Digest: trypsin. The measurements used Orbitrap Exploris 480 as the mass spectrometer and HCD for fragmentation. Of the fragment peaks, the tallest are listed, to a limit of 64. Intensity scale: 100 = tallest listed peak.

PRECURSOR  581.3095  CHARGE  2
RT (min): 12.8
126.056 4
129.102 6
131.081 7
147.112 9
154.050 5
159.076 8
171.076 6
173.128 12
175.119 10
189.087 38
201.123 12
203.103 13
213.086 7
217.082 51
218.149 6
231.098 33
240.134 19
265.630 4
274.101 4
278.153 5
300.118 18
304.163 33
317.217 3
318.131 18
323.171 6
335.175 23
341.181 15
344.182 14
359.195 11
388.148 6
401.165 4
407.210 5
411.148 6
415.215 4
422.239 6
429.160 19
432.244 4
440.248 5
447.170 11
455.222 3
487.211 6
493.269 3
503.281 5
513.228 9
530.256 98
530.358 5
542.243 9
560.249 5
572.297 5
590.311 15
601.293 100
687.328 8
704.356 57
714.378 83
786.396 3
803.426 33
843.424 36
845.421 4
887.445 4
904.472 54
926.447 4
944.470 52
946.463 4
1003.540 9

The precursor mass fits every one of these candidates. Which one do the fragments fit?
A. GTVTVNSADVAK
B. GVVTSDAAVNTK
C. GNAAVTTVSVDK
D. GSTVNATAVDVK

GTVTVNSADVAK, listed as A. b and y ions that find a matching peak: 14 for A, 1 for B, 2 for C and 2 for D.

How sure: 0.99
Peak identities: 147.112 y(1), 218.149 y(2), 317.217 y(3), 432.244 y(4), 503.281 y(5), 590.311 y(6), 704.356 y(7), 803.426 y(8), 904.472 y(9), 1003.540 y(10), 159.076 b(2), 359.195 b(4), 572.297 b(6), 944.470 b(10), 129.102 y(1)-H2O, 201.123 y(2)-NH3, 415.215 y(4)-NH3, 687.328 y(7)-NH3, 786.396 y(8)-NH3, 887.445 y(9)-NH3, 493.269 y(10)-H2O++, 240.134 b(3)-H2O, 341.181 b(4)-H2O, 440.248 b(5)-H2O, 926.447 b(10)-H2O, 131.081 a(2), 274.101 SAD internal, 388.148 NSAD internal
Apparently also in the isolation window: SETELAPEER, 2+, precursor 580.78. Ions: 175.119 y(1), 217.082 b(2), 304.163 y(2), 318.131 b(3), 447.170 b(4), 530.256 y(4), 601.293 y(5), 714.378 y(6), 843.424 y(7)